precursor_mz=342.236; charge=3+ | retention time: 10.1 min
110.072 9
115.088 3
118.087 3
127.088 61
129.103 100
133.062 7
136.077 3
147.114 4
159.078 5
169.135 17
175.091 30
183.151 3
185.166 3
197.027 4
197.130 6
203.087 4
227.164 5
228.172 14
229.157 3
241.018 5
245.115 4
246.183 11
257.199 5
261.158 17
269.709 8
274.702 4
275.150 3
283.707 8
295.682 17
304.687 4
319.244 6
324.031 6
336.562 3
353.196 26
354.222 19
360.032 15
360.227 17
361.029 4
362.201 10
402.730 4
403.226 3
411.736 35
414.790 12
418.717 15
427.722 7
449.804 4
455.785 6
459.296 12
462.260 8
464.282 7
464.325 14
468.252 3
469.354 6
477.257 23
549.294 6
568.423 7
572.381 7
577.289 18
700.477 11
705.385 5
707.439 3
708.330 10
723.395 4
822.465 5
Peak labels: {"133.062": "y2 +GG", "261.158": "y3 +K", "360.227": "y4 +V", "459.296": "y5 +V", "572.381": "y6 +L", "700.477": "y7 +K", "414.790": "y8++ +K", "464.325": "y9++ +V", "197.130": "b2 +PV", "227.164": "b4++ +KK", "283.707": "b5++ +L", "274.702": "b5-H2O++", "169.135": "a2", "336.562": "p-NH3+++"}
Peptide: PVKKLVVKGG
Conf.: 0.99
Mods: none; Calculated mass: 1023.6805 Da; Intensity explained: 20%; Bonds covered: 8 of 9; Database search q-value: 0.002; From protein: Large ribosomal subunit protein eL22 (RPL22, P35268); Protein positions: 3-12; Protein's organism: Homo sapiens; Order taken from the database: none

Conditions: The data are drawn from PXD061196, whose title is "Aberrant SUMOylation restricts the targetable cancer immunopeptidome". Material from Homo sapiens was analysed. Recorded for this sample: strain: Karpas-1106P; material: cells (cell line); health: primary mediastinal large B-cell lymphoma; extract: HLA class-I bound peptides (W6/32 immunopurification). The experiment did not involve protease digestion of the sample. Instrument: Q Exactive, HCD.